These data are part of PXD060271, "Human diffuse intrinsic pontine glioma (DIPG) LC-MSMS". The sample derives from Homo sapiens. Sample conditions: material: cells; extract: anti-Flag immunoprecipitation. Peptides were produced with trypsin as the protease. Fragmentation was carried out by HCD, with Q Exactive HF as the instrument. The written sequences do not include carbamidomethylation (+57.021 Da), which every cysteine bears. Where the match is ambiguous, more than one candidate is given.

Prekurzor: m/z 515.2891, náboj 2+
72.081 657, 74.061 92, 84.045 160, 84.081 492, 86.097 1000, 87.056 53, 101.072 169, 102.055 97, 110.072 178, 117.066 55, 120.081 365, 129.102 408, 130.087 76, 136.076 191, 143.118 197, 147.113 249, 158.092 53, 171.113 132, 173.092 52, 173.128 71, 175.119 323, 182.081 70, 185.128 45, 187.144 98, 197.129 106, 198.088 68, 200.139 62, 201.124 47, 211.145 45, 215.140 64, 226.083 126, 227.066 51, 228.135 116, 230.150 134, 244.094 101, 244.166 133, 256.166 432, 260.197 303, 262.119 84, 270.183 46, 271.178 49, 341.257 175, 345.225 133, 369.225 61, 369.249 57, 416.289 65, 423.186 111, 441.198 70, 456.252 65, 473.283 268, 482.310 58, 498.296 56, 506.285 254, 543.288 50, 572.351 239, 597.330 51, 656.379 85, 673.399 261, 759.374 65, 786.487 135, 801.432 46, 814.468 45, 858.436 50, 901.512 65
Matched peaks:
* 72.081 = imm(V)
* 74.061 = imm(T)
* 84.045 = imm(Q-NH3)
* 86.097 = imm(L/I)
* 101.072 = a1+
* 143.118 = internal-GI-CO
* 158.092 = y1-NH3+
* 171.113 = internal-GI
* 173.128 = internal-TV-CO
* 175.119 = y1+
* 187.144 = internal-LT-CO
* 197.129 = internal-LT-H2O
* 200.139 = internal-VQ-CO
* 201.124 = internal-TV
* 215.140 = internal-LT
* 226.083 = b2-H2O+
* 227.066 = b2-NH3+
* 228.135 = internal-VQ
* 244.094 = b2+
* 271.178 = y2-NH3+
* 345.225 = y3+
* 441.198 = b4-NH3+
* 473.283 = y4+
* 506.285 = p-H2O++
* 572.351 = y5+
* 656.379 = y6-NH3+
* 673.399 = y6+
* 786.487 = y7+
* 901.512 = y8+
Candidate sequences:
  QDLTVQGIR [high, 99%]
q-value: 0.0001
Source protein: Leukocyte receptor cluster member 8 (LENG8, Q96PV6)
Protein positions: 608-616
Protein's organism: Homo sapiens
Precursor neutral mass: 1028.564 Da
Order not fixed by the main ion series: G7-I8